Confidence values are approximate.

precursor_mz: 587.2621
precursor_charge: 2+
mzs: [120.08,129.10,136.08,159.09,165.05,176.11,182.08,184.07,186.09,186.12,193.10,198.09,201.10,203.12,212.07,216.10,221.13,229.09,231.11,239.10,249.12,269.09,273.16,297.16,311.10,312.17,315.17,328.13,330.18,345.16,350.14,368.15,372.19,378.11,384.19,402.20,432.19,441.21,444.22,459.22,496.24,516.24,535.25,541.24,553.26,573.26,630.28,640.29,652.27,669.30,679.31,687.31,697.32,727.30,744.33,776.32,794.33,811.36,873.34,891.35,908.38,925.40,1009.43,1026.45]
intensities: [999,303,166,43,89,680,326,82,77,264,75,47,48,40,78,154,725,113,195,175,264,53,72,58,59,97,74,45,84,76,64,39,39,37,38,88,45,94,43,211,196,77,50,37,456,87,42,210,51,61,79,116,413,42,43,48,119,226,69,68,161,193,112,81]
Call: FTNNGSGKEGY (confident, 99%)
PTMs: none | Chemical formula: C50H72N14O19 | Calculated monoisotopic mass: 1172.5098 Da | Share of listed intensity explained: 68% | Bond coverage: 10 of 10 | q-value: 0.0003 | From protein: Glutamate-rich WD repeat-containing protein 1 (grwd-1, Q9N393) | Residues: 222-232 | Organism: Caenorhabditis elegans | Precursor neutral mass: 1172.510 Da
Fragment assignments: 120.08 = imm. F | 221.13 = a2 | 553.26 = y5 | 697.32 = y7 | 182.08 = y1 | 249.12 = b2 | 186.12 = internal GK | 811.36 = y8 | 640.29 = y6 | 496.24 = y4 | 231.11 = b2-H2O | 925.40 = y9 | 239.10 = y2 | 136.08 = imm. Y | 908.38 = y9-NH3 | 216.10 = internal TN | 794.33 = y8-NH3 | 229.09 = internal NN | 1009.43 = y10-NH3 | 402.20 = internal SGKE | 330.18 = internal GSGK | 1026.45 = y10 | 679.31 = y7-H2O | 345.16 = b3-H2O | 315.17 = internal GKE | 273.16 = internal SGK | 350.14 = y3-H2O | 297.16 = internal GKE-H2O | 535.25 = y5-H2O | 201.10 = internal NN-CO | 198.09 = internal TN-H2O | 368.15 = y3 | 372.19 = internal GKEG

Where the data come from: Species sampled: Caenorhabditis elegans. Experimental condition: strain: syp-4::ha(ie29); gfp::cosa-1(meIs8); genotype: HA-tagged SYP-4, GFP-tagged COSA-1; material: meiotic nuclei from germline; time: young adult (48 hours after L1); medium: peptone-enriched nematode growth medium with E. coli OP50; treatment: bait: anti-HA antibody (SYP-4::HA); extract: anti-HA immunoprecipitation, in-gel digestion. Digestion of the proteins employed chymotrypsin.